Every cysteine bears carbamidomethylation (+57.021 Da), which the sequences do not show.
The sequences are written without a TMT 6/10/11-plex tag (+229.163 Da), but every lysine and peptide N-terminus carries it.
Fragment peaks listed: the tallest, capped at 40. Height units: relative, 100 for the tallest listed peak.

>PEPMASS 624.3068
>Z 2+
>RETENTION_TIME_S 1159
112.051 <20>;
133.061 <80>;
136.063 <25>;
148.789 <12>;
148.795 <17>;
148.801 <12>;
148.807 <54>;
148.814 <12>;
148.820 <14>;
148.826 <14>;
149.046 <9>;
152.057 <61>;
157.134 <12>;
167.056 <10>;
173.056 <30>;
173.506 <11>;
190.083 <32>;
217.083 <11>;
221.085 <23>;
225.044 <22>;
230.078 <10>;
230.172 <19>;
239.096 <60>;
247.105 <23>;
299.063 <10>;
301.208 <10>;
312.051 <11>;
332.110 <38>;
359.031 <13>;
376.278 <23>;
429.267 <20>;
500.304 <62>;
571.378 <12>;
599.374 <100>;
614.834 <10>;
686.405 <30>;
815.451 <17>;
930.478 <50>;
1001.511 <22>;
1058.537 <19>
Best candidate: AQAVSEDAGGN 99%
Modified residues: only the fixed ones
Elemental formula: C47[13C]4H83N14[15N]O21
Theoretical neutral mass: 1246.5992 Da
Mass error: -0.2 ppm
Source protein: Eukaryotic translation initiation factor 3 subunit B (EIF3B, P55884)
Protein's organism: Homo sapiens
Observed mass: 1246.599 Da
Order taken from the database: none
Interpreted peaks: 133.061 -> y1 | 173.056 -> y2-NH3 | 190.083 -> y2 | 217.083 -> SE internal | 230.078 -> y3-NH3 | 230.172 -> cleaved tag | 247.105 -> y3 | 301.208 -> b1 | 332.110 -> SED internal | 429.267 -> b2 | 500.304 -> b3 | 571.378 -> a4 | 599.374 -> b4 | 686.405 -> b5 | 815.451 -> b6 | 930.478 -> b7 | 1001.511 -> b8 | 1058.537 -> b9

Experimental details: The sample is from Homo sapiens. The sample: material: pituitary tumour tissue; clinical group: non-functioning pituitary tumour; extract: TiO2 phosphopeptide enrichment; tmt channels: non-invasive/non-recurrent (126), invasive (127, 129), recurrent (130); fraction: bRPLC fraction 5. Cleaved with trypsin. Which instrument and fragmentation? LTQ Orbitrap and HCD.